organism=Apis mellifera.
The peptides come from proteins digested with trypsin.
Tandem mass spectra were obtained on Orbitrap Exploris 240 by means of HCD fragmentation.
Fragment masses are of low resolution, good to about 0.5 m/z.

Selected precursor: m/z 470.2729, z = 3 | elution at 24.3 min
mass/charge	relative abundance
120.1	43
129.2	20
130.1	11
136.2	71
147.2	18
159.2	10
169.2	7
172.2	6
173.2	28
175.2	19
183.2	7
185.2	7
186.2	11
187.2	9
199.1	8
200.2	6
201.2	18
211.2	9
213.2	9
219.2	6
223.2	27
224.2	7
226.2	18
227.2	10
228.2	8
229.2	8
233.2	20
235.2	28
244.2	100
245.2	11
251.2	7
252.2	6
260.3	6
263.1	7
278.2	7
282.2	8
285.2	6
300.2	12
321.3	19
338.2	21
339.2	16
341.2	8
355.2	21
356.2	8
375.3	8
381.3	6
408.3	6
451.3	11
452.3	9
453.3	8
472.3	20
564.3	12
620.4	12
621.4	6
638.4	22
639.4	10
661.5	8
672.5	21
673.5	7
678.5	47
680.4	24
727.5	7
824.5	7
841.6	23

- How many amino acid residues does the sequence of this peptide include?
  The peptide has 13 residues.

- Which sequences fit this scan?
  {"KPLPDSVSIVEPK": "99%"}

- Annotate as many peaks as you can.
  y1-H2O: 129.2
y1: 147.2
b2: 226.2
y2: 244.2
b3-H2O: 321.3
y4: 472.3
b6-H2O: 620.4
b6: 638.4
b6 isotope: 639.4
y6: 672.5
y6 isotope: 673.5
b8: 824.5
y8-NH3: 841.6

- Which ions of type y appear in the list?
  y1, y2, y4 and y6.

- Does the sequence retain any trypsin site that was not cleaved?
  No missed cleavages.

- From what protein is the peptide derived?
  40S ribosomal protein S3 (551330, A0A7M7TFN6), residues 204 to 216.